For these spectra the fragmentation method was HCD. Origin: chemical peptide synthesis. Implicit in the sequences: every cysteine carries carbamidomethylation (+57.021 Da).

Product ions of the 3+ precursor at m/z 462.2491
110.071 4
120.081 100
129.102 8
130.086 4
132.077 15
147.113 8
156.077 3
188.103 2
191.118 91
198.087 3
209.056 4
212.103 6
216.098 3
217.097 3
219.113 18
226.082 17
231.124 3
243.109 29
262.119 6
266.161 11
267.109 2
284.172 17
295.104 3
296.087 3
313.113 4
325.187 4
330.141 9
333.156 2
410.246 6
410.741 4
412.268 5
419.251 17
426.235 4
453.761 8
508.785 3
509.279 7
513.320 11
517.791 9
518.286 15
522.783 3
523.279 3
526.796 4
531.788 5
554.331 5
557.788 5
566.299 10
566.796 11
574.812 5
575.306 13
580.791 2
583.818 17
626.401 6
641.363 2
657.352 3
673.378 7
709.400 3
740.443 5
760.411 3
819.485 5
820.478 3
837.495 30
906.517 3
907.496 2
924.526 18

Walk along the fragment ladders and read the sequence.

The precursor has m/z 462.2491 and charge 3+, which gives a neutral mass of 1383.725 Da.

y ions: C-terminus first, starting mass water plus a proton (19.018):
y1 147.113: +128.095 = K
y2 284.172: +137.059 = H
y3 412.268: +128.096 = K
y4 513.320: +101.052 = T
y5 626.401: +113.081 = L/I
y6 740.443: +114.042 = N
y7 837.495: +97.052 = P
y8 924.526: +87.031 = S
Whole peptide (MH+) minus the last y ion: 460.21 = an open gap

b ladder as read from the N-terminus, with a proton (1.007) as the base:
b2 219.113: +218.106 = possibly A + F
b3 333.156: +114.043 = N

Given the precursor mass, the b ion at 333.156 and the y ion at 924.526 break bonds that are 128.06 apart: Q

Reading, N- to C-terminus: (218.106 Da)NQSPNLTKHK (unresolved stretches are given as masses). Each L may be isoleucine.

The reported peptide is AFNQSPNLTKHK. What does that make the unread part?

Gap 218.106 -> AF (218.106)
Its calculated mass is 1383.726 Da, and the precursor gives 1383.725.

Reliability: 99%
Interpreted peaks: 120.08: imm. F; 191.12: a2; 837.50: y7; 243.11: int(NQ); 924.53: y8; 219.11: b2; 284.17: y2; 583.82: y10^2; 419.25: y7^2; 518.29: y9-NH3^2; 575.31: y10-NH3^2; 266.16: y2-H2O; 513.32: y4; 517.79: y9-H2O^2; 330.14: int(NQS); 453.76: y8-H2O^2; 129.10: y1-H2O; 147.11: y1; 410.25: y7-H2O^2; 626.40: y5; 212.10: int(PN); 262.12: int(FN); 412.27: y3; 574.81: y10-H2O^2; 740.44: y6; 554.33: int(PNLTK); 819.49: y7-H2O; 410.74: y7-NH3^2; 110.07: imm. H; 130.09: y1-NH3; 325.19: int(PNL); 426.24: int(PNLT); 526.80: y9^2; 198.09: int(QS-H2O); 906.52: y8-H2O; 657.35: y11^2; 216.10: int(QS); 907.50: y8-NH3; 333.16: b3; 188.10: int(QS-CO)